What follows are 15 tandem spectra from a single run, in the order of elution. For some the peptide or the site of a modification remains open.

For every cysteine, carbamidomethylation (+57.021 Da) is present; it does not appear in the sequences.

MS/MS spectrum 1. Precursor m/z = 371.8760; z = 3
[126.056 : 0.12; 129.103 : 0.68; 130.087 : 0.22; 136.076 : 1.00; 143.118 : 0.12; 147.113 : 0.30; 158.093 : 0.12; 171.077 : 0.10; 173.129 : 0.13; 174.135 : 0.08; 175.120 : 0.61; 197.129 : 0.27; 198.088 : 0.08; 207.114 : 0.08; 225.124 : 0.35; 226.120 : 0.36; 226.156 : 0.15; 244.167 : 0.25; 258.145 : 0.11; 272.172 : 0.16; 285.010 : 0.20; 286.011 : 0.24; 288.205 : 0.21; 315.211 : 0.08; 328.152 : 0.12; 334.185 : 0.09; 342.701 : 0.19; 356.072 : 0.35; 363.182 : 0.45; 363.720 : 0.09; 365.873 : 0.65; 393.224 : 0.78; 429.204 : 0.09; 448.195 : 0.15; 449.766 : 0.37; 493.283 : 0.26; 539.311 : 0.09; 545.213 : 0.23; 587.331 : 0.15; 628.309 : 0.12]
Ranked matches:
  QSLTQQRPR: confident
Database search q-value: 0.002
Stretches of unproven order: Q5-R7
Identified fragments:
[126.056 : 0.12 = ?; 129.103 : 0.68 = ?; 130.087 : 0.22 = ?; 136.076 : 1.00 = ?; 143.118 : 0.12 = ?; 147.113 : 0.30 = ?; 158.093 : 0.12 = y1-NH3; 171.077 : 0.10 = ?; 173.129 : 0.13 = ?; 174.135 : 0.08 = ?; 175.120 : 0.61 = y1; 197.129 : 0.27 = ?; 198.088 : 0.08 = b2-H2O; 207.114 : 0.08 = ?; 225.124 : 0.35 = ?; 226.120 : 0.36 = ?; 226.156 : 0.15 = ?; 244.167 : 0.25 = ?; 258.145 : 0.11 = ?; 272.172 : 0.16 = y2; 285.010 : 0.20 = ?; 286.011 : 0.24 = ?; 288.205 : 0.21 = ?; 315.211 : 0.08 = ?; 328.152 : 0.12 = ?; 334.185 : 0.09 = y5-NH3++; 342.701 : 0.19 = y5++; 356.072 : 0.35 = ?; 363.182 : 0.45 = ?; 363.720 : 0.09 = ?; 365.873 : 0.65 = prec-H2O+++; 393.224 : 0.78 = y6++; 429.204 : 0.09 = ?; 448.195 : 0.15 = ?; 449.766 : 0.37 = y7++; 493.283 : 0.26 = y8++; 539.311 : 0.09 = y4-NH3; 545.213 : 0.23 = ?; 587.331 : 0.15 = ?; 628.309 : 0.12 = ?]

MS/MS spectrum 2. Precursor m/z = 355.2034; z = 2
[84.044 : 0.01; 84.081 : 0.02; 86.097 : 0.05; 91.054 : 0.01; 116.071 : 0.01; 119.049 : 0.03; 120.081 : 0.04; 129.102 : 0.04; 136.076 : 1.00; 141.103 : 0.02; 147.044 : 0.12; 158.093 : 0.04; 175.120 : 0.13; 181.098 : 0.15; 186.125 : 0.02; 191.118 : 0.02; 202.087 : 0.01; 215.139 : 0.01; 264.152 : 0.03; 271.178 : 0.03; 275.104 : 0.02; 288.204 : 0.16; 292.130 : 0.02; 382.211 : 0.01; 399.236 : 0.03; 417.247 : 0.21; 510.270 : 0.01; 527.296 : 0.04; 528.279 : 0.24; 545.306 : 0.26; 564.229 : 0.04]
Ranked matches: no reliable match

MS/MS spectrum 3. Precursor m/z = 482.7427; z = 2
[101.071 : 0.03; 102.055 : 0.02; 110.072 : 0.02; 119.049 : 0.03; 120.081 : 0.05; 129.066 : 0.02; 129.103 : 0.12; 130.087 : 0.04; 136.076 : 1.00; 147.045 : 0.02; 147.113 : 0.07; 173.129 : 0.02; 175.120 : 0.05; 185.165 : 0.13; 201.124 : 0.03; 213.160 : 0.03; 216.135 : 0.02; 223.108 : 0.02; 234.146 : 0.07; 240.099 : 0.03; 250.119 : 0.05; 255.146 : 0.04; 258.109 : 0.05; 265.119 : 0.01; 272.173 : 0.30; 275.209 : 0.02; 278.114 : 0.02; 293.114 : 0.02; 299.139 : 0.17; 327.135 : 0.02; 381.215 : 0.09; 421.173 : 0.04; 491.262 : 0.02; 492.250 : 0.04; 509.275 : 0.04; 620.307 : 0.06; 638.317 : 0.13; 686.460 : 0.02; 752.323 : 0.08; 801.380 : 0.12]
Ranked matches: unknown

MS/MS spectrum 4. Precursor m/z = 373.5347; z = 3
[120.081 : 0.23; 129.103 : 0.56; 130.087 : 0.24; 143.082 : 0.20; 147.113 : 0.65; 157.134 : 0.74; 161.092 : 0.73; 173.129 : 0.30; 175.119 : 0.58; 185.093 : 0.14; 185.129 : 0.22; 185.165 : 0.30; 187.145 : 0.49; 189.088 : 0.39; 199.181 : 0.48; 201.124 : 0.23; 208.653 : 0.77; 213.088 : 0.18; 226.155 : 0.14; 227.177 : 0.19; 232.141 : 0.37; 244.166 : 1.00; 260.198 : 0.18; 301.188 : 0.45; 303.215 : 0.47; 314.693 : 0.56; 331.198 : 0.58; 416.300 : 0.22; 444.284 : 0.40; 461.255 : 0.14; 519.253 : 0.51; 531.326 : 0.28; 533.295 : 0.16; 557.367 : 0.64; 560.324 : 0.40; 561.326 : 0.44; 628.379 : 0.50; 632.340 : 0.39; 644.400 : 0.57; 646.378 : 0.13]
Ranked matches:
  M(+15.99)ETIPDIKR: probable
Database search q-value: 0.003
Stretches of unproven order: M1-I4
Identified fragments:
[120.081 : 0.23 = ?; 129.103 : 0.56 = ?; 130.087 : 0.24 = ?; 143.082 : 0.20 = ?; 147.113 : 0.65 = ?; 157.134 : 0.74 = ?; 161.092 : 0.73 = ?; 173.129 : 0.30 = ?; 175.119 : 0.58 = y1; 185.093 : 0.14 = ?; 185.129 : 0.22 = ?; 185.165 : 0.30 = ?; 187.145 : 0.49 = ?; 189.088 : 0.39 = ?; 199.181 : 0.48 = ?; 201.124 : 0.23 = ?; 208.653 : 0.77 = y3++; 213.088 : 0.18 = b2-CH4SO; 226.155 : 0.14 = ?; 227.177 : 0.19 = ?; 232.141 : 0.37 = ?; 244.166 : 1.00 = ?; 260.198 : 0.18 = ?; 301.188 : 0.45 = ?; 303.215 : 0.47 = y2; 314.693 : 0.56 = y5++; 331.198 : 0.58 = ?; 416.300 : 0.22 = y3; 444.284 : 0.40 = ?; 461.255 : 0.14 = ?; 519.253 : 0.51 = ?; 531.326 : 0.28 = y4; 533.295 : 0.16 = ?; 557.367 : 0.64 = ?; 560.324 : 0.40 = ?; 561.326 : 0.44 = ?; 628.379 : 0.50 = y5; 632.340 : 0.39 = ?; 644.400 : 0.57 = ?; 646.378 : 0.13 = ?]

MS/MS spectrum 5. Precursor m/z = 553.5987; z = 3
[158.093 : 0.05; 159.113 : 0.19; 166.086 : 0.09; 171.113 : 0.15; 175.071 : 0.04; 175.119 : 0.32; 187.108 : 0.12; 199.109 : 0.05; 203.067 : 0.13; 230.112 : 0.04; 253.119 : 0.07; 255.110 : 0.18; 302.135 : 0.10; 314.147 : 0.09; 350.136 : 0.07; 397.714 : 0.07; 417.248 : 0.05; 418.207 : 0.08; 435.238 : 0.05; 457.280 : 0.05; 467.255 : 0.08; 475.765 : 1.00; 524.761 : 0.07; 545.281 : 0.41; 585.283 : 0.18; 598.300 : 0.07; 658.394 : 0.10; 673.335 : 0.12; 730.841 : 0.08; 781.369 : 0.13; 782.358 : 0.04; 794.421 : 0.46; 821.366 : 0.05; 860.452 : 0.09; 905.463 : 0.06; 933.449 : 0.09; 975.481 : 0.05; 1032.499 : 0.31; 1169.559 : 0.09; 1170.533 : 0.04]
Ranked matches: unidentified

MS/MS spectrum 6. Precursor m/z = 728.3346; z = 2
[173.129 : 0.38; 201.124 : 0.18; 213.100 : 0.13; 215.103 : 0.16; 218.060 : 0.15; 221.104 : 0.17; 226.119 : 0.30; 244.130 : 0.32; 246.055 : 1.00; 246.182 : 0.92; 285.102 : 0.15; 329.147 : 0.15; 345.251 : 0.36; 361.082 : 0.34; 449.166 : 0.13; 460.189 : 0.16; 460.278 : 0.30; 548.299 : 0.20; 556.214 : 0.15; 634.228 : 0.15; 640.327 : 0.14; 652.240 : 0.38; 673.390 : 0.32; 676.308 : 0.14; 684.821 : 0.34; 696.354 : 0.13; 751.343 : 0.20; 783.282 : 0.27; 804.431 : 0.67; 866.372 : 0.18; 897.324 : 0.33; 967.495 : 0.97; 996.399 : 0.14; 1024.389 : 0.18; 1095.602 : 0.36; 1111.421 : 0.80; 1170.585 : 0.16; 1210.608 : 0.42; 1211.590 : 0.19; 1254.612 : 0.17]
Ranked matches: unassigned

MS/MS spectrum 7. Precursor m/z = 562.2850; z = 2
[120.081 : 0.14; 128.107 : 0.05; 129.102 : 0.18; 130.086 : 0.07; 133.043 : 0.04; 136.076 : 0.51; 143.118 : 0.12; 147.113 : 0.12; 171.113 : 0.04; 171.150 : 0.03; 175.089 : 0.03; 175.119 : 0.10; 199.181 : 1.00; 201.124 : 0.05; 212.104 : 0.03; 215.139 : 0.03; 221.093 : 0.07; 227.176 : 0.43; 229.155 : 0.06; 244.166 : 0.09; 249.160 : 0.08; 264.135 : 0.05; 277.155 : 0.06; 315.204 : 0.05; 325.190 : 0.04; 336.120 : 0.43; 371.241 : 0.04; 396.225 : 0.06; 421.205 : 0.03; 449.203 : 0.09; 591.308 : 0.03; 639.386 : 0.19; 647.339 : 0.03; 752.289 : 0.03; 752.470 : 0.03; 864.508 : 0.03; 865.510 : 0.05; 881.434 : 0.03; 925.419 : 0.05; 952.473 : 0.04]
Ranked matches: no confident match

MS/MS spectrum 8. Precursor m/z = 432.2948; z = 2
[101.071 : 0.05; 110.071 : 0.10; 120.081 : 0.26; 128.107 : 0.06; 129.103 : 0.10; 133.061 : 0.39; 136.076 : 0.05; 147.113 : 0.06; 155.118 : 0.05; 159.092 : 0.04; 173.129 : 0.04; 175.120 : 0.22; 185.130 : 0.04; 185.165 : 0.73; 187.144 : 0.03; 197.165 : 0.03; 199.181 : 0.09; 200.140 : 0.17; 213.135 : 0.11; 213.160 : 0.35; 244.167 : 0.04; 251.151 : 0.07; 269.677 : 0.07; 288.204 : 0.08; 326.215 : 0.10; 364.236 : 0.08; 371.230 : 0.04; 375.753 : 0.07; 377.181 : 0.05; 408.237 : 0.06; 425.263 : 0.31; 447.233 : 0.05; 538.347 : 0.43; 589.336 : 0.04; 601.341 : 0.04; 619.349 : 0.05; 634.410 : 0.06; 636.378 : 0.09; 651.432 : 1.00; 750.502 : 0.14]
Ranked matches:
  LVLLHLR: confident
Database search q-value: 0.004
Stretches of unproven order: none
Identified fragments:
[101.071 : 0.05 = ?; 110.071 : 0.10 = immonium H; 120.081 : 0.26 = ?; 128.107 : 0.06 = ?; 129.103 : 0.10 = ?; 133.061 : 0.39 = ?; 136.076 : 0.05 = ?; 147.113 : 0.06 = ?; 155.118 : 0.05 = ?; 159.092 : 0.04 = ?; 173.129 : 0.04 = ?; 175.120 : 0.22 = y1; 185.130 : 0.04 = ?; 185.165 : 0.73 = a2; 187.144 : 0.03 = ?; 197.165 : 0.03 = ?; 199.181 : 0.09 = ?; 200.140 : 0.17 = ?; 213.135 : 0.11 = ?; 213.160 : 0.35 = b2; 244.167 : 0.04 = ?; 251.151 : 0.07 = int LH; 269.677 : 0.07 = y4++; 288.204 : 0.08 = y2; 326.215 : 0.10 = ?; 364.236 : 0.08 = int LLH; 371.230 : 0.04 = ?; 375.753 : 0.07 = y6++; 377.181 : 0.05 = ?; 408.237 : 0.06 = y3-NH3; 425.263 : 0.31 = y3; 447.233 : 0.05 = ?; 538.347 : 0.43 = y4; 589.336 : 0.04 = ?; 601.341 : 0.04 = ?; 619.349 : 0.05 = ?; 634.410 : 0.06 = y5-NH3; 636.378 : 0.09 = ?; 651.432 : 1.00 = y5; 750.502 : 0.14 = y6]

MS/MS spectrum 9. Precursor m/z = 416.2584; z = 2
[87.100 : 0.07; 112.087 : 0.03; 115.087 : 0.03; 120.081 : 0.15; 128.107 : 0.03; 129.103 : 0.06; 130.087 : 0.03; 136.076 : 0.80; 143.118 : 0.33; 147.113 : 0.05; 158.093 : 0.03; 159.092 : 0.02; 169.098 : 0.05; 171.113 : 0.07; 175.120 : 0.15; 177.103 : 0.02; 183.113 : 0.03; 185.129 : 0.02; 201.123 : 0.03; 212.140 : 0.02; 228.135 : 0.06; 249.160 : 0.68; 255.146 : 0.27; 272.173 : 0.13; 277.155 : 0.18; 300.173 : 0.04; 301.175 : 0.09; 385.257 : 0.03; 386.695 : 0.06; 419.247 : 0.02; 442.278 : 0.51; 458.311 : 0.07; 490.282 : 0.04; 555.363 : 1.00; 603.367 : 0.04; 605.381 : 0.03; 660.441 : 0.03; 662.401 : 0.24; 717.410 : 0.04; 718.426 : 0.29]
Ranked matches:
  LYLGIPR: confident
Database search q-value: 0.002
Stretches of unproven order: none
Identified fragments:
[87.100 : 0.07 = ?; 112.087 : 0.03 = immonium R-NH3; 115.087 : 0.03 = ?; 120.081 : 0.15 = ?; 128.107 : 0.03 = ?; 129.103 : 0.06 = ?; 130.087 : 0.03 = ?; 136.076 : 0.80 = immonium Y; 143.118 : 0.33 = int LG-CO; 147.113 : 0.05 = ?; 158.093 : 0.03 = y1-NH3; 159.092 : 0.02 = ?; 169.098 : 0.05 = ?; 171.113 : 0.07 = int LG; 175.120 : 0.15 = y1; 177.103 : 0.02 = ?; 183.113 : 0.03 = ?; 185.129 : 0.02 = ?; 201.123 : 0.03 = ?; 212.140 : 0.02 = ?; 228.135 : 0.06 = ?; 249.160 : 0.68 = a2; 255.146 : 0.27 = y2-NH3; 272.173 : 0.13 = y2; 277.155 : 0.18 = b2; 300.173 : 0.04 = ?; 301.175 : 0.09 = ?; 385.257 : 0.03 = y3; 386.695 : 0.06 = ?; 419.247 : 0.02 = ?; 442.278 : 0.51 = y4; 458.311 : 0.07 = ?; 490.282 : 0.04 = ?; 555.363 : 1.00 = y5; 603.367 : 0.04 = ?; 605.381 : 0.03 = ?; 660.441 : 0.03 = ?; 662.401 : 0.24 = ?; 717.410 : 0.04 = ?; 718.426 : 0.29 = y6]

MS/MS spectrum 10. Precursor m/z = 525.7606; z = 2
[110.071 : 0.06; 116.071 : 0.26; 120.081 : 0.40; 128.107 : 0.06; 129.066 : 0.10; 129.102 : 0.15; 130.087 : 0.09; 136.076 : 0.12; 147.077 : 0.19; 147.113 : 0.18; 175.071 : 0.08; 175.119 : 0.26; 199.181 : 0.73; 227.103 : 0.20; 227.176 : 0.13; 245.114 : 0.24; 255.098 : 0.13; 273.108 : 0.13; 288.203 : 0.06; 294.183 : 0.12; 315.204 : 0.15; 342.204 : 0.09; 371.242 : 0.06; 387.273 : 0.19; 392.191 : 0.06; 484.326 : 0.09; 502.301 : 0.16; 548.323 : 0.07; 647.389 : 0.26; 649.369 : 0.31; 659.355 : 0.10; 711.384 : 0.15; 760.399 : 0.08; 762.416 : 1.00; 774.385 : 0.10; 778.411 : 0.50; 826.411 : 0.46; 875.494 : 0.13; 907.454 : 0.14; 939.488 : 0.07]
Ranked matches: unknown

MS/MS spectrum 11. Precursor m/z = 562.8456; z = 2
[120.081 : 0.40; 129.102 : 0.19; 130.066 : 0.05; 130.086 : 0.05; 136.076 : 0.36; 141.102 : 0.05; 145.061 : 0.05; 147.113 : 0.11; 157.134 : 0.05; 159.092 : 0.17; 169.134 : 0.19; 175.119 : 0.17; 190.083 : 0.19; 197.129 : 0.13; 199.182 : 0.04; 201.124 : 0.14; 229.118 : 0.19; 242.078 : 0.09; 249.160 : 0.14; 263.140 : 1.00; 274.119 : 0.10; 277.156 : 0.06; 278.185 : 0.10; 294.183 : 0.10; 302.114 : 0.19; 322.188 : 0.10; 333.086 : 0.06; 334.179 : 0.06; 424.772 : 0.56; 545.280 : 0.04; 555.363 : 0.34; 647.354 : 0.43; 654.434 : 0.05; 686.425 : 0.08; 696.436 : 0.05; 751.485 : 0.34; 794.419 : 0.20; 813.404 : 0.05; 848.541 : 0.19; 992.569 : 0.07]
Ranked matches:
  LYPPVPVIAR: probable
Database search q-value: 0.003
Stretches of unproven order: L1-Y2, P6-A9
Identified fragments:
[120.081 : 0.40 = ?; 129.102 : 0.19 = ?; 130.066 : 0.05 = ?; 130.086 : 0.05 = ?; 136.076 : 0.36 = immonium Y; 141.102 : 0.05 = ?; 145.061 : 0.05 = ?; 147.113 : 0.11 = ?; 157.134 : 0.05 = ?; 159.092 : 0.17 = ?; 169.134 : 0.19 = ?; 175.119 : 0.17 = y1; 190.083 : 0.19 = ?; 197.129 : 0.13 = ?; 199.182 : 0.04 = ?; 201.124 : 0.14 = ?; 229.118 : 0.19 = ?; 242.078 : 0.09 = ?; 249.160 : 0.14 = a2; 263.140 : 1.00 = ?; 274.119 : 0.10 = ?; 277.156 : 0.06 = b2; 278.185 : 0.10 = y5++; 294.183 : 0.10 = int PPV; 302.114 : 0.19 = ?; 322.188 : 0.10 = ?; 333.086 : 0.06 = ?; 334.179 : 0.06 = ?; 424.772 : 0.56 = y8++; 545.280 : 0.04 = ?; 555.363 : 0.34 = y5; 647.354 : 0.43 = ?; 654.434 : 0.05 = y6; 686.425 : 0.08 = ?; 696.436 : 0.05 = ?; 751.485 : 0.34 = y7; 794.419 : 0.20 = ?; 813.404 : 0.05 = ?; 848.541 : 0.19 = y8; 992.569 : 0.07 = ?]

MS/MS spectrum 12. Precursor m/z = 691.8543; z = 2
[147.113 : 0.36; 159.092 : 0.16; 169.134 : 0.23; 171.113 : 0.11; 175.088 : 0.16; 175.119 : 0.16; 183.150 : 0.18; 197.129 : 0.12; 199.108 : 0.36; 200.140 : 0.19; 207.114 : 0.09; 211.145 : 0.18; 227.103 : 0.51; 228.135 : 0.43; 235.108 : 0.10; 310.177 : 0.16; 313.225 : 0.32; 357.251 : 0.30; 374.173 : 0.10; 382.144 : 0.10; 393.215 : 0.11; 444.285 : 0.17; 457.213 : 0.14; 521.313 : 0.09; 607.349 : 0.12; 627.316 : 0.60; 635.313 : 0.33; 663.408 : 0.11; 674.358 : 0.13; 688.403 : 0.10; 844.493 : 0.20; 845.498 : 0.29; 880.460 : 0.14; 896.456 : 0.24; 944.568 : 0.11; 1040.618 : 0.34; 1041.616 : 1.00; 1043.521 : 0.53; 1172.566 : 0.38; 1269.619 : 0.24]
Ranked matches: no peptide assigned

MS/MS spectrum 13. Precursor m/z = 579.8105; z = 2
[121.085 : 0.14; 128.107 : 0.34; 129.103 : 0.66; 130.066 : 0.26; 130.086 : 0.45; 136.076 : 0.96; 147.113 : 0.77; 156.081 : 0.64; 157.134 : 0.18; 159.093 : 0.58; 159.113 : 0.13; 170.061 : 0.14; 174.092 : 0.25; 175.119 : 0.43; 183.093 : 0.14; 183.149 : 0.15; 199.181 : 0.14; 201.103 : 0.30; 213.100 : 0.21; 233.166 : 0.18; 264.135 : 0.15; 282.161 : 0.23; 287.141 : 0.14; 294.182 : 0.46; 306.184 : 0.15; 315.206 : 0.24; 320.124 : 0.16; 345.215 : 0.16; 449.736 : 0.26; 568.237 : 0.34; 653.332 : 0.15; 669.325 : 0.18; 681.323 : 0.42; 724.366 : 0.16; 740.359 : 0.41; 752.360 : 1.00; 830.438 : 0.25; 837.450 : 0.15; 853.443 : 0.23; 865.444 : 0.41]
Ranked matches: not identified

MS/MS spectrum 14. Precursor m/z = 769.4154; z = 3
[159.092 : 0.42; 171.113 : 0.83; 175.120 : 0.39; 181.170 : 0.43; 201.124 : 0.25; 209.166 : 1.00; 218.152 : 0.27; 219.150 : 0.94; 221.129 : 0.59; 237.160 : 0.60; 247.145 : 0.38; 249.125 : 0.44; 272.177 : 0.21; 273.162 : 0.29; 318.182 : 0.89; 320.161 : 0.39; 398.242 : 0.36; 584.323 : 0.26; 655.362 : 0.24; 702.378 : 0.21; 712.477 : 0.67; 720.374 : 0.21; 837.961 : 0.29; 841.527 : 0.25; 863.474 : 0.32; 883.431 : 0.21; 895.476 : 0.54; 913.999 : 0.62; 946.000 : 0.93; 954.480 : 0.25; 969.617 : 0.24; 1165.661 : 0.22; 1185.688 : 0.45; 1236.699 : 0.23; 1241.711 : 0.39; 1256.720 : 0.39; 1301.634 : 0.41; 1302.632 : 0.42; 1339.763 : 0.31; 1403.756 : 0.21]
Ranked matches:
  AVFVTNGTIM(+15.99)ASEKEPLTLLR: probable
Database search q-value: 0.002
Organism: Bombyx mori
Stretches of unproven order: A1-V2, V4-N6, G7-I9, S12-E13, P16-L20
Identified fragments:
[159.092 : 0.42 = ?; 171.113 : 0.83 = b2; 175.120 : 0.39 = y1; 181.170 : 0.43 = ?; 201.124 : 0.25 = ?; 209.166 : 1.00 = ?; 218.152 : 0.27 = ?; 219.150 : 0.94 = ?; 221.129 : 0.59 = ?; 237.160 : 0.60 = ?; 247.145 : 0.38 = ?; 249.125 : 0.44 = ?; 272.177 : 0.21 = ?; 273.162 : 0.29 = ?; 318.182 : 0.89 = b3; 320.161 : 0.39 = ?; 398.242 : 0.36 = ?; 584.323 : 0.26 = ?; 655.362 : 0.24 = ?; 702.378 : 0.21 = y12++; 712.477 : 0.67 = y6; 720.374 : 0.21 = ?; 837.961 : 0.29 = y15++; 841.527 : 0.25 = y7; 863.474 : 0.32 = ?; 883.431 : 0.21 = ?; 895.476 : 0.54 = ?; 913.999 : 0.62 = ?; 946.000 : 0.93 = ?; 954.480 : 0.25 = ?; 969.617 : 0.24 = y8; 1165.661 : 0.22 = ?; 1185.688 : 0.45 = y10; 1236.699 : 0.23 = ?; 1241.711 : 0.39 = ?; 1256.720 : 0.39 = y11; 1301.634 : 0.41 = ?; 1302.632 : 0.42 = ?; 1339.763 : 0.31 = y12-CH4SO; 1403.756 : 0.21 = y12]

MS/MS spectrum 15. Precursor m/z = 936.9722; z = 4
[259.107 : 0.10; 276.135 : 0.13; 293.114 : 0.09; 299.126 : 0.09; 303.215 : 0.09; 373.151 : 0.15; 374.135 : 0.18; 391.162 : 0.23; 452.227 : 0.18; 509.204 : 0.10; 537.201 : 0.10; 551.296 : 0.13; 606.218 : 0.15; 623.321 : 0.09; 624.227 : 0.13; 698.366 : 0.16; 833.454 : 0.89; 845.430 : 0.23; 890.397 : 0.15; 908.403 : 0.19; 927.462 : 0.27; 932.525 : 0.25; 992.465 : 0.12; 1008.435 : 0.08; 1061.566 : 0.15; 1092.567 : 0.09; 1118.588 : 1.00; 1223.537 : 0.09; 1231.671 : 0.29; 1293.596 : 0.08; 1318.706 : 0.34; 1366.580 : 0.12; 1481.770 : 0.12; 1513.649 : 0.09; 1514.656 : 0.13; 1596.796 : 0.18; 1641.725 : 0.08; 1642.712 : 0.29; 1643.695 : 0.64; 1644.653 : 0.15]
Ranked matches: unassigned

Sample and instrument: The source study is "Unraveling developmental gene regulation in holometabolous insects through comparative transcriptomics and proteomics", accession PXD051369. The biological material was derived from Bombyx mori. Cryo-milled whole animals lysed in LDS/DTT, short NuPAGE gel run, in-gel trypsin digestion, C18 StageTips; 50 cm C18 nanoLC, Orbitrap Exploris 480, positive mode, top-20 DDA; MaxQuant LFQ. Sample conditions: material: whole animal; time: pupa, day 3 post-pupation; stage: pupa. The protease here was trypsin. Instrument: Orbitrap Exploris 480; fragmentation: HCD.